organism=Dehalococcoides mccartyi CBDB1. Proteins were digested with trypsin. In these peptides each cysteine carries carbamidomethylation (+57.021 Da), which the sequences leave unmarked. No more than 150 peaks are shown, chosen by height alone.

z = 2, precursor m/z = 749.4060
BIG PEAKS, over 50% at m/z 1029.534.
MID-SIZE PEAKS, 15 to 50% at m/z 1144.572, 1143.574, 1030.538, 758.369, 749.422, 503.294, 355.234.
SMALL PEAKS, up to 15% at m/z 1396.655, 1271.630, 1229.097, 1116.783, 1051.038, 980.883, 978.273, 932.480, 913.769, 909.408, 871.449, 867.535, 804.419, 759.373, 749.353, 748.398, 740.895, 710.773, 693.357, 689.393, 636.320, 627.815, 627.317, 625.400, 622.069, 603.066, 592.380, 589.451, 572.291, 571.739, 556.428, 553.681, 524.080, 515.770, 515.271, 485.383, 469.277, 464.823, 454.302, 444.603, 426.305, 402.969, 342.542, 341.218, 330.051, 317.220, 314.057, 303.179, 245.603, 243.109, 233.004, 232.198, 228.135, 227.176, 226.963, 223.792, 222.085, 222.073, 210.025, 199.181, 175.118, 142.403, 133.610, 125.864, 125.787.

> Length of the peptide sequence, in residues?
Peptide length = 13 residues.

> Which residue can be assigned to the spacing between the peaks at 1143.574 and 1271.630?
Difference 128.056, in line with glutamine (Q) (residue mass 128.059).

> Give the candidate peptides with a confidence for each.
LLQNPQDSVSLQR (confidence 99%)

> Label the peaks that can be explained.
y1: 175.12
a2: 199.18
b2: 227.18
internal QN: 243.11
y2: 303.18
b3: 355.23
b4: 469.28
y4: 503.29
y9++: 515.27
y9++ iso1: 515.77
y10++: 572.29
y11-H2O++: 627.32
y11-H2O++ iso1: 627.82
y11++: 636.32
y6: 689.39
parent-NH3++: 740.90
y7: 804.42
y8: 932.48
y9: 1029.53
y9 iso1: 1030.54
y10: 1143.57
y10 iso1: 1144.57
y11: 1271.63

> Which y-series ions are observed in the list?
y1, y2, y4, y6, y7, y8, y9, y10 and y11.